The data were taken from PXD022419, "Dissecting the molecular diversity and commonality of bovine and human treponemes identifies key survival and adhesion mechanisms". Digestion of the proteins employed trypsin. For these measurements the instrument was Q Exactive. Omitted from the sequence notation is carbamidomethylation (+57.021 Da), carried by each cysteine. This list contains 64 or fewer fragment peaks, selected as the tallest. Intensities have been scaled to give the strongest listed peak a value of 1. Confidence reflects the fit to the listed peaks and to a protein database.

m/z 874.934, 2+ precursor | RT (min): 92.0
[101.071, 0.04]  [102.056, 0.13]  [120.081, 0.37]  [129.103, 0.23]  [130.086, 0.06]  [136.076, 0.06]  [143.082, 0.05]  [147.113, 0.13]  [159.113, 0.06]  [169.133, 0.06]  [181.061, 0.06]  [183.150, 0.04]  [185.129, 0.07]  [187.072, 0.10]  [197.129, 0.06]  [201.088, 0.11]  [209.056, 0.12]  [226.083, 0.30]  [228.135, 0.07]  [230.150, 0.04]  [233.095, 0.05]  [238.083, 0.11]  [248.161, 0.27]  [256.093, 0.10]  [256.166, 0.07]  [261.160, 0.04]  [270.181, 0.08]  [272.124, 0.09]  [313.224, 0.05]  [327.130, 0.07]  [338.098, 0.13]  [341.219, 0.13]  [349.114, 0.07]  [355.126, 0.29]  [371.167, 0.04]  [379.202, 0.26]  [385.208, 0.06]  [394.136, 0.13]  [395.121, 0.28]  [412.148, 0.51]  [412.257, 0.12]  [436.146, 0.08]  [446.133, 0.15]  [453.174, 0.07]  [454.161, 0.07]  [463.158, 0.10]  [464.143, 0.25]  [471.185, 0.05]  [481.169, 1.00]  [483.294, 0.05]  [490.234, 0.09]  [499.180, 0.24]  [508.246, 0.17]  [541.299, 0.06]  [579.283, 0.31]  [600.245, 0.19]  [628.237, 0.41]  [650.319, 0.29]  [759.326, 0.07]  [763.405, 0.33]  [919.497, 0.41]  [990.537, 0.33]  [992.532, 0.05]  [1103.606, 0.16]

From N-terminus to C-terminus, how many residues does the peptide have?
Number of residues: 17.

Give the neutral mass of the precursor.
It comes to 1747.853 Da, via (m/z − 1.00728) × 2.

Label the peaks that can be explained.
mz,ion
147.113,y1+
248.161,y2+
379.202,y3+
508.246,y4+
579.283,y5+
650.319,y6+
763.405,y7+
919.497,y9+
990.537,y10+
1103.606,y11+
226.083,b2+
355.126,b3+
412.148,b4+
499.180,b5+
759.326,b7+
129.103,y1-H2O+
130.086,y1-NH3+
230.150,y2-H2O+
490.234,y4-H2O+
209.056,b2-NH3+
338.098,b3-NH3+
394.136,b4-H2O+
395.121,b4-NH3+
481.169,b5-H2O+
628.237,b6-H2O+
327.130,a3+
471.185,a5+
143.082,int(AA)
185.129,int(LA)
187.072,int(EG)
201.088,int(AE)
228.135,int(AGV)
233.095,int(MT)
256.166,int(LAA)
261.160,int(FL)
270.181,int(GVL)
272.124,int(AAE)
341.219,int(LAGV)
385.208,int(LAAE)
101.071,imm(Q)
102.056,imm(E)
120.081,imm(F)

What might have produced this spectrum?
- [Gln->pyro-Glu]-QNEGSFLAGVLAAEMTK (0.99)

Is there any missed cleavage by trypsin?
Missed cleavages: none.

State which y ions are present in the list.
y1, y2, y3, y4, y5, y6, y7, y9, y10 and y11.

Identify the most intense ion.
It is b5-H2O+ at m/z 481.169: the first 5 residues (QNEGS), charge 1+ after loss of water.

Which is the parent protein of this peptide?
ABC transporter substrate-binding protein PnrA-like domain-containing protein (HMPREF9195_01189, A0AA87NRV4, Treponema medium), residues 142 to 158.